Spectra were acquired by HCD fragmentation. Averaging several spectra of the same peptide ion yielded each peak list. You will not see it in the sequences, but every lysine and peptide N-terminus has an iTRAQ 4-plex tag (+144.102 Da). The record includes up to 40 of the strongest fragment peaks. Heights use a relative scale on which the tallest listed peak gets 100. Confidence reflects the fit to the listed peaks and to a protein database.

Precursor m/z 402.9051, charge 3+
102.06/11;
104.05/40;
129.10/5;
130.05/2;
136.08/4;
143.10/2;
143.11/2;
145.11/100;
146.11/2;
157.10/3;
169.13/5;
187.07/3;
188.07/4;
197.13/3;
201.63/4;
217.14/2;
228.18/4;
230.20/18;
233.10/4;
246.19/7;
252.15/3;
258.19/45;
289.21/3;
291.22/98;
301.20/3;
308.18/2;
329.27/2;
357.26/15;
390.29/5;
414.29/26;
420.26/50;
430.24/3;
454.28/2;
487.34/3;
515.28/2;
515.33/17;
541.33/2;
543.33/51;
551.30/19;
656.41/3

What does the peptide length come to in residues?
A total of 8 residues.

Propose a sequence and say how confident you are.
IVGEIMEK (0.99)

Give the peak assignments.
ion	m/z
tag ion	145.11
y_1	291.22
b_4	543.33
y_2	420.26
b_1	258.19
imm. M	104.05
b_3	414.29
y_3	551.30
a_1	230.20
a_4	515.33
b_2	357.26
imm. E	102.06
int. VG-28	129.10
y_2-18(2+)	201.63
b_5	656.41
int. VG	157.10
int. GE	187.07
a_2	329.27
y_1(2+)	146.11

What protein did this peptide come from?
Phosphoglycerate kinase (PGK, P27362), residues 264 to 271.

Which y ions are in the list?
y1, y2 and y3.